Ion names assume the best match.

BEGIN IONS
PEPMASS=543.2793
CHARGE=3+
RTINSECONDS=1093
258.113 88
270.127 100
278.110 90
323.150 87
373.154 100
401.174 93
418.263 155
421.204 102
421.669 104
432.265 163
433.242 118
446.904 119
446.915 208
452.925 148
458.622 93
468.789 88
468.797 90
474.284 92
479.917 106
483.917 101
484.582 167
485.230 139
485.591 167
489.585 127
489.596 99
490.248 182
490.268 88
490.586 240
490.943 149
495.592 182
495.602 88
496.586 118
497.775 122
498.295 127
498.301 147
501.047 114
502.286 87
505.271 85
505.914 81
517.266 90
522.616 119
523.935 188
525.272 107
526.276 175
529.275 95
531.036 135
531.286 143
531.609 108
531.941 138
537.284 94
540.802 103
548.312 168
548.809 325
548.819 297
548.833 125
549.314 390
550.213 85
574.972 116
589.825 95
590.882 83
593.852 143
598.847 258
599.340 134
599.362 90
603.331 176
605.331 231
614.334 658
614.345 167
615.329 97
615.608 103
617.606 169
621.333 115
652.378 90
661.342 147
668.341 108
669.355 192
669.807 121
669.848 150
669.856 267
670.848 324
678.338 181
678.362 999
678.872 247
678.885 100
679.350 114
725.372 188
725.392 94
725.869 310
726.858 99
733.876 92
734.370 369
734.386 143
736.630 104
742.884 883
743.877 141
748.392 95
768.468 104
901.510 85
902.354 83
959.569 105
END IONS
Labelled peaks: 401.174 (b3) | 433.242 (y8-NH3 2+) | 495.592 (y13 3+) | 498.295 (y9 2+) | 537.284 (prec-H2O 3+) | 548.819 (y10 2+) | 605.331 (y11-H2O 2+) | 614.334 (y11 2+) | 669.355 (y6) | 669.848 (y12-NH3 2+) | 670.848 (b12-H2O 2+) | 678.362 (y12 2+) | 733.876 (y13-H2O 2+) | 734.370 (y13-NH3 2+) | 742.884 (y13 2+) | 748.392 (b13 2+)
Suggested sequence: (+42.01)-TEQMTLRGTLKGHN
ID confidence: very strong
Competing matches: -
Molecular formula: C67H114N22O23S | Share of listed intensity explained: 30% | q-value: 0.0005 | Organism: Mus musculus | Precursor neutral mass: 1626.816 Da | Residues the ladder does not order: L6-G8, T9-H13

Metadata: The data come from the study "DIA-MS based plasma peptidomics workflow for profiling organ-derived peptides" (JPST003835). Sample organism: Mus musculus. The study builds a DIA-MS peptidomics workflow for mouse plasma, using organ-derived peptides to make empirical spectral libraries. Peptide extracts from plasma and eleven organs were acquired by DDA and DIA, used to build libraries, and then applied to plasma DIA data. Enzyme: none (no digestion step). The mass spectrometer used for acquisition was timsTOF HT.